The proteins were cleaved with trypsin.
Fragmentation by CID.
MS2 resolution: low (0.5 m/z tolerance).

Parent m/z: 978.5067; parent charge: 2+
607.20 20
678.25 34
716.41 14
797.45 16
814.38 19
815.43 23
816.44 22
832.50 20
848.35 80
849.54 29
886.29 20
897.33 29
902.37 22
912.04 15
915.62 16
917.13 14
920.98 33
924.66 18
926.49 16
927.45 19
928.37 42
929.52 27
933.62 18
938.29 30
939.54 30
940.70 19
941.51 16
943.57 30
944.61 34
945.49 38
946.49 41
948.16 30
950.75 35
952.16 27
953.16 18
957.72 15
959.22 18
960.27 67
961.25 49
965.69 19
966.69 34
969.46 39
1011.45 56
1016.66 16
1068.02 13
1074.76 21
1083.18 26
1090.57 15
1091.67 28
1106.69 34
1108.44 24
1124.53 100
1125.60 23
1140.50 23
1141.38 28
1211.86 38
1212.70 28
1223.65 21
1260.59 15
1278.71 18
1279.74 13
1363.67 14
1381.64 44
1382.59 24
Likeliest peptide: AIYNLGTVLYGLAEDTSR (fairly high, 90%)
Elemental formula: C87H138N22O29
Precursor error: -0.6 ppm
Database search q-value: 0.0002
Neutral mass: 1954.999 Da
Stretches of unproven order: A1-L5, G6-T7, G11-L12, E14-R18
Fragment matches:
y(5)	607.20
y(6)	678.25
b(7)-NH3	716.41
b(8)-H2O	814.38
b(8)-NH3	815.43
b(8)	832.50
y(8)	848.35
y(8)+i	849.54
b(9)-H2O	927.45
b(9)	945.49
p-H2O²⁺	969.46
y(9)	1011.45
b(10)-H2O	1090.57
y(10)	1124.53
y(10)+i	1125.60
y(11)	1223.65
b(12)-H2O	1260.59
b(12)	1278.71
b(12)+i	1279.74
y(13)-H2O	1363.67
y(13)	1381.64
y(13)+i	1382.59